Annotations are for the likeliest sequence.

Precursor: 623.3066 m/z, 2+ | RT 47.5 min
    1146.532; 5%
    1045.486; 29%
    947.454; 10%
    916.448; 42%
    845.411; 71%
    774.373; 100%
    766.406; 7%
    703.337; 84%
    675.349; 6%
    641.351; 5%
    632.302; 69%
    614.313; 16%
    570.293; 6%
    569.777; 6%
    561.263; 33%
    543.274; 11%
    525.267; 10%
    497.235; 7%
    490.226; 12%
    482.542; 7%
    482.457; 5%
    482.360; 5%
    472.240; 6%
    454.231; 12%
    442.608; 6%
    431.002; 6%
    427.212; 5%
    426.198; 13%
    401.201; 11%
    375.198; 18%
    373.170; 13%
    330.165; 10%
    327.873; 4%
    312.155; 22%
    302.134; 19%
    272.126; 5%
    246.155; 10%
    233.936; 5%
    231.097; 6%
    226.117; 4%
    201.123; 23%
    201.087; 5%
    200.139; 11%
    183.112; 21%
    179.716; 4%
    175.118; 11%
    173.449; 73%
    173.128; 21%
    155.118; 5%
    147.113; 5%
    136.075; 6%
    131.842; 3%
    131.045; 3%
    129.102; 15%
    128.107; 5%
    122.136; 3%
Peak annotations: a2 = 173.13, y1 = 175.12, b2-H2O = 183.11, int. EA = 201.09, b2 = 201.12, int. TE = 231.10, y2 = 246.16, int. TEA = 302.13, b3-H2O = 312.16, b3 = 330.17, int. TEAA = 373.17, y3 = 375.20, b4 = 401.20, b5-H2O = 454.23, b5 = 472.24, y4 = 490.23, b6-H2O = 525.27, b6 = 543.27, y5 = 561.26, b7 = 614.31, y6 = 632.30, y7 = 703.34, y8 = 774.37, y9 = 845.41, y10 = 916.45, y11 = 1045.49, y12 = 1146.53
Likeliest peptide: VTEAAAAAADEAR [confident, 99%]
Theoretical neutral mass: 1244.5997 Da | Precursor mass error: -0.8 ppm | Source protein: BMP family protein (WMQ36_10755, A0ABV1D4X5) | Residues: 237-249 | Protein's organism: Enterocloster hominis | Measured neutral mass: 1244.599 Da | Order taken from the database: none

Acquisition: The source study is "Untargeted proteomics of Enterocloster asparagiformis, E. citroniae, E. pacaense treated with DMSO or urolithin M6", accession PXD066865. Recorded for this sample: material: cell lysate; treatment: vehicle (DMSO); time: 4 h. Proteins were digested with trypsin. Analysis was carried out on Orbitrap Fusion.